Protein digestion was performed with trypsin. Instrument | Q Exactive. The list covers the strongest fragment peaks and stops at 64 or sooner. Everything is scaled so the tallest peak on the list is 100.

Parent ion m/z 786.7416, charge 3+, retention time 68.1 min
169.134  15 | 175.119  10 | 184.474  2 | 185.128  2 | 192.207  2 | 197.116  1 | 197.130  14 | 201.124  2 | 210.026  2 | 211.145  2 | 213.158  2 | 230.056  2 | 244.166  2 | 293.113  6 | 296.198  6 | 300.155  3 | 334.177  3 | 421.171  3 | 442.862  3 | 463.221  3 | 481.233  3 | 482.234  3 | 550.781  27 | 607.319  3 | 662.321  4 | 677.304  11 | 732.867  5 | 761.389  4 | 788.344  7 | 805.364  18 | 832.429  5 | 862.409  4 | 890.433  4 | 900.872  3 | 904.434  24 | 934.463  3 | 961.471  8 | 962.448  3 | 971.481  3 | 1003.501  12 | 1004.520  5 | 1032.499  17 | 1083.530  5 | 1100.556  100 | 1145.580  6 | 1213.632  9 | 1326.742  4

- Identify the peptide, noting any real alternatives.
  GLYEQAVEAALLPVVQNC[Carbamidomethyl]LDR (0.99)

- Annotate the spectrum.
  int. PV-CO	169.134
y1	175.119
int. AL	185.128
int. PV	197.130
int. LP	211.145
int. YE	293.113
int. PVV	296.198
int. AVE	300.155
b3	334.177
int. YEQ	421.171
b4	463.221
y9²⁺	550.781
y10²⁺	607.319
b6	662.321
y5	677.304
b7	761.389
y6-NH3	788.344
y6	805.364
b8	890.433
y7	904.434
b9	961.471
y8	1003.501
y18-NH3²⁺	1004.520
b10	1032.499
y9-NH3	1083.530
y9	1100.556
b11	1145.580
y10	1213.632
y11	1326.742

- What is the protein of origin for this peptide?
  Phosphatidylethanolamine N-methyltransferase (FUG_LOCUS89324, A0A2H3HST1, Gibberella zeae), residues 862 to 882.

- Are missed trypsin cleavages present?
  No, none.

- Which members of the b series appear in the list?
  b3, b4, b6, b7, b8, b9, b10 and b11.

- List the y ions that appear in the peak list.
  y1, y5, y6, y7, y8, y9, y10 and y11.